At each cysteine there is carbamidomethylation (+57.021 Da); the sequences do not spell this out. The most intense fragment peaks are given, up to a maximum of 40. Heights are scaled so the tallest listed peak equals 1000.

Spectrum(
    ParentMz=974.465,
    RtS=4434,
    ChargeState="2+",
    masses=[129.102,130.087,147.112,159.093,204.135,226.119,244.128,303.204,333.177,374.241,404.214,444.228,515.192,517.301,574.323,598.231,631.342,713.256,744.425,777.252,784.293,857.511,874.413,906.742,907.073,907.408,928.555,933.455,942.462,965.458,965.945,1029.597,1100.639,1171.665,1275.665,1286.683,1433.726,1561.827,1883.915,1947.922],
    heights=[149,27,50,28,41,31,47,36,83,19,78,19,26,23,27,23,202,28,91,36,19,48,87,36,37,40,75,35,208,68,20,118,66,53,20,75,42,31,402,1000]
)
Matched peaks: 147.11 = y1; 333.18 = y3; 404.21 = y4; 517.30 = y5; 574.32 = y6; 631.34 = y7; 744.43 = y8; 857.51 = y9; 928.56 = y10; 1029.60 = y11; 1100.64 = y12; 1171.67 = y13; 1286.68 = y14; 1433.73 = y15; 1561.83 = y16; 515.19 = b4; 777.25 = b6; 129.10 = y1-H2O; 130.09 = y1-NH3; 598.23 = b5-CH4SO; 713.26 = b6-CH4SO; 784.29 = b7-CH4SO; 942.46 = p-CH4SO++; 965.46 = p-H2O++; 965.95 = p-NH3++; 1947.92 = p; 226.12 = int AAT-H2O; 244.13 = int AAT
Ranked matches: {"CQ[Ammonia-loss]DKM[Oxidation]DAATALIGGLAGEK": "65%", "something unlisted": "35%"}
Precursor neutral mass: 1946.915 Da

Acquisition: The sample analysed here came from Drosophila melanogaster. Proteins were cut into peptides with trypsin. The spectra were recorded on Q Exactive.